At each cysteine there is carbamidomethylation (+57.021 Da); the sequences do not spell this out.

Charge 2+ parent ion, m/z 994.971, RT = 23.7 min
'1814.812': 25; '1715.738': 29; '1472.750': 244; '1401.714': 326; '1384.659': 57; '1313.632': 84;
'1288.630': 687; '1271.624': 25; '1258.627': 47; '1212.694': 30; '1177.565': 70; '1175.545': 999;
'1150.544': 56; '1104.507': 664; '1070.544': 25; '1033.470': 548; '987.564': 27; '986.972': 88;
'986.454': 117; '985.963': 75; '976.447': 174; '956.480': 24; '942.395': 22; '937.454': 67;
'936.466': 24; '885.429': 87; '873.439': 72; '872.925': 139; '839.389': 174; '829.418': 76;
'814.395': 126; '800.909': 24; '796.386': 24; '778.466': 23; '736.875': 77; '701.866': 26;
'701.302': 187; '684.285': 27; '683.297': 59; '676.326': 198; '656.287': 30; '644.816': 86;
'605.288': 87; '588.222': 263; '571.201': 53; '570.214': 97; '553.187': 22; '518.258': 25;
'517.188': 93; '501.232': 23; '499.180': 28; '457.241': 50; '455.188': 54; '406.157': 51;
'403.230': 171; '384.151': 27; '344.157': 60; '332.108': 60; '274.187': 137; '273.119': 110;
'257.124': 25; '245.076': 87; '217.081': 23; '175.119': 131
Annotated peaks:
175.12: y1
217.08: a2
245.08: b2
257.12: GQA internal
273.12: SGQ internal
274.19: y2
332.11: b3
344.16: SGQA internal
403.23: y3
499.18: b5-H2O
501.23: y4-NH3
517.19: b5
518.26: y4
570.21: b6-H2O
571.20: b6-NH3
588.22: b6
605.29: y5
644.82: y12^2
676.33: y6
683.30: b7-H2O
684.29: b7-NH3
701.30: b7
736.88: y14^2
796.39: b8-H2O
800.91: y15^2
814.40: b8
829.42: y16^2
839.39: y7
872.93: y17^2
885.43: b9
937.45: y18^2
976.45: y8
985.96: p-H2O^2
986.45: p-NH3^2
1033.47: y9
1104.51: y10
1150.54: b12
1175.55: y11
1288.63: y12
1384.66: b14
1401.71: y13
1472.75: y14
1715.74: b17
1814.81: b18
Likeliest peptide: DESGQALLAAGHYASDEVR, 99%
Mods: none
Elemental formula: C83H129N25O32
Monoisotopic mass: 1987.9235 Da
Cleavages seen: 18 of 18
Protein: Spectrin alpha chain, non-erythrocytic 1 (SPTAN1, Q13813)
Measured neutral mass: 1987.927 Da

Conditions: The origin of the sample is Homo sapiens. Fragmentation type: HCD.